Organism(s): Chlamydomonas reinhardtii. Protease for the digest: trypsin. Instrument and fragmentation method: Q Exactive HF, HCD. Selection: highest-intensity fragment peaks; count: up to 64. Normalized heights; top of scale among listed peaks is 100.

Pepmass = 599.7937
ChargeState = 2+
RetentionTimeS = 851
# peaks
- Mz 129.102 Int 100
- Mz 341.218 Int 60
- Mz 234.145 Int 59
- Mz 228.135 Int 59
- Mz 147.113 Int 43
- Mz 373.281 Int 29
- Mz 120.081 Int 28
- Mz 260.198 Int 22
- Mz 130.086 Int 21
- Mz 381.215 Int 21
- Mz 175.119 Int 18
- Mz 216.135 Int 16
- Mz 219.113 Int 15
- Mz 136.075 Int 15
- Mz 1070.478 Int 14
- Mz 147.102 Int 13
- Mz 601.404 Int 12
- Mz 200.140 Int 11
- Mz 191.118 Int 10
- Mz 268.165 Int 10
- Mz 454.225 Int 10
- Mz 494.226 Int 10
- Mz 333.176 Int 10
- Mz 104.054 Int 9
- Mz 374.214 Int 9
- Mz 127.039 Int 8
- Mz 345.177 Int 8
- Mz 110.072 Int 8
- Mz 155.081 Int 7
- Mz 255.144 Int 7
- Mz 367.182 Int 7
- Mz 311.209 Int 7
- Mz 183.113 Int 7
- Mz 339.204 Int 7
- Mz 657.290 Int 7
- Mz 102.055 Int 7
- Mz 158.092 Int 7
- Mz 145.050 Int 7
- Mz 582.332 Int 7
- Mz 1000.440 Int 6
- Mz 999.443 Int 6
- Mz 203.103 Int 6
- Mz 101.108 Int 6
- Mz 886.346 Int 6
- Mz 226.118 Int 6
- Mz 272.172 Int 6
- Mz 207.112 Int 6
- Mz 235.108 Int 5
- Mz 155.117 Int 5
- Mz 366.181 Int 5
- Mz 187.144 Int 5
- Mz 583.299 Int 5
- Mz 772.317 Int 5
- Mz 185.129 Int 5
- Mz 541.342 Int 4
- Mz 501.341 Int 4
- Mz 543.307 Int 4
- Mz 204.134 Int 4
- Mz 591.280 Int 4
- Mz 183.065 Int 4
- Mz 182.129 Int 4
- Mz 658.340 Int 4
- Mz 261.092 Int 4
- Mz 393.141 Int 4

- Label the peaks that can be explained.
  y1 147.113
y2 234.145
y4 494.226
y5 657.290
y6 772.317
y8 999.443
y9 1070.478
b2 200.140
y1-18 129.102
y1-17 130.086
y2-18 216.135
y3-18 345.177
b2-18 182.129
b2-17 183.113
a1 101.108
parent-17(2+) 591.280
NDY internal 393.141
Imm-E 102.055
Imm-M 104.054
Imm-Y 136.075
y8 iso1 1000.440

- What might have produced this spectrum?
  KALNDYMESK
Confidence in the match: near certain, 99%
Other possibilities: n/a

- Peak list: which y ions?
  y1, y2, y4, y5, y6, y8 and y9.

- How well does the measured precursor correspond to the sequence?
  +2.4 ppm, based on a calculated m/z of 599.7923.

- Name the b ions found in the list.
  b2.

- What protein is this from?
  Dynein alpha chain, flagellar outer arm (ODA11, Q39610), residues 1437 to 1446; it is shared, with other genes numbering 1.